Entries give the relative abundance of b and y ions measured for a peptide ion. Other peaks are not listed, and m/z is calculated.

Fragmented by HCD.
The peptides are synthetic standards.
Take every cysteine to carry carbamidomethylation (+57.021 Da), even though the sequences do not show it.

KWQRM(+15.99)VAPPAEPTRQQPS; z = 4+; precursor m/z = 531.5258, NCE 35
106.050 5 y1
203.103 91 y2
306.166 18 b7^3
315.182 1 b2
338.517 4 b8^3
373.692 2 b5^2
407.214 29 y7^2
423.226 15 b6^2
458.745 100 b7^2
507.271 63 b8^2
555.797 15 b9^2
591.316 61 b10^2
598.314 4 b15^3
604.307 2 y11^2
615.321 5 y5
641.000 10 b16^3
655.837 18 b11^2
716.369 8 y6
813.421 50 y7
845.445 3 b6
896.967 3 b15^2
916.482 26 b7
942.464 3 y8

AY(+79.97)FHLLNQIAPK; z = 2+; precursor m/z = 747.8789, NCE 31
147.113 15 y1
244.166 100 y2
315.074 16 b2
315.203 31 y3
428.287 2 y4
462.142 5 b3
470.210 2 b7^2
517.311 12 y9^2
534.239 20 b8^2
556.345 2 y5
590.846 9 y10^2
599.201 30 b4
670.388 9 y6
712.285 21 b5
783.472 27 y7
825.370 15 b6
896.556 24 y8
939.412 13 b7
1033.615 11 y9
1067.471 28 b8
1180.555 19 b9
1251.592 38 b10

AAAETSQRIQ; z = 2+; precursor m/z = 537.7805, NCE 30
143.081 47 b2
147.076 56 y1
214.119 31 b3
260.160 7 y2
343.161 12 b4
366.704 7 y6^2
408.204 7 b8^2
416.262 16 y3
431.225 4 y7^2
466.743 4 y8^2
544.320 18 y4
631.352 67 y5
732.400 100 y6
815.401 14 b8
861.442 36 y7
928.485 10 b9
932.480 37 y8

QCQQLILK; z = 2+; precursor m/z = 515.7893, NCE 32
147.113 80 y1
260.197 100 y2
289.096 18 b2
371.745 2 y6^2
373.281 39 y3
417.155 19 b3
451.760 7 y7^2
486.365 35 y4
545.214 7 b4
614.424 28 y5
658.298 8 b5
742.482 40 y6
771.382 3 b6
902.513 14 y7

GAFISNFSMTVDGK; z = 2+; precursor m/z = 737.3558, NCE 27
147.113 3 y1
204.134 9 y2
276.134 63 b3
319.161 17 y3
389.218 8 b4
418.230 7 y4
476.250 3 b5
519.277 12 y5
599.792 4 y11^2
650.318 10 y6
673.326 4 y12^2
737.362 52 b7
884.418 24 y8
998.461 28 y9
1085.493 100 y10
1198.577 20 y11
1345.646 3 y12

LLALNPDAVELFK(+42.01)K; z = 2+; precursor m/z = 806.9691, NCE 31
147.113 3 y1
227.175 57 b2
298.213 67 b3
317.218 13 y2
411.297 6 b4
464.287 16 y3
525.340 5 b5
544.803 16 y9^2
577.371 15 y4
601.824 3 y10^2
706.413 18 y5
805.482 9 y6
876.519 14 y7
991.546 9 y8
1088.599 100 y9
1202.642 32 y10
1315.726 9 y11
1386.763 9 y12

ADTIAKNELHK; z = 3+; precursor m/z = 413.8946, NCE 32
147.113 37 y1
187.071 63 b2
284.172 60 y2
288.119 16 b3
320.674 2 y5^2
384.722 23 y6^2
397.256 22 y3
401.203 6 b4
420.240 74 y7^2
472.240 2 b5
476.782 32 y8^2
526.298 15 y4
527.306 39 y9^2
584.820 26 y10^2
640.341 69 y5
768.436 40 y6
839.473 100 y7
952.557 6 y8

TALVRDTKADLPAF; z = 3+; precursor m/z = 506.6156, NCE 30
166.086 100 y1
173.092 26 b2
237.123 7 y2
286.176 10 b3
334.176 15 y3
379.214 2 b7^2
385.245 1 b4
443.261 1 b8^2
478.780 5 b9^2
536.293 14 b10^2
592.835 31 b11^2
616.835 3 y11^2
641.362 5 b12^2
656.373 7 b6
673.377 14 y12^2
676.880 16 b13^2
708.896 4 y13^2
757.420 7 b7
885.515 2 b8
956.552 3 b9
1071.579 4 b10

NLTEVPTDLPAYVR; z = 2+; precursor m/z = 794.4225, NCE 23
228.134 14 b2
274.187 1 y2
329.182 5 b3
458.225 23 b4
516.280 6 y9^2
557.293 31 b5
565.814 3 y10^2
605.341 7 y5
680.859 2 y12^2
718.425 4 y6
934.499 2 y8
983.504 2 b9
1031.552 100 y9
1130.620 10 y10
1259.663 6 y11
1360.711 6 y12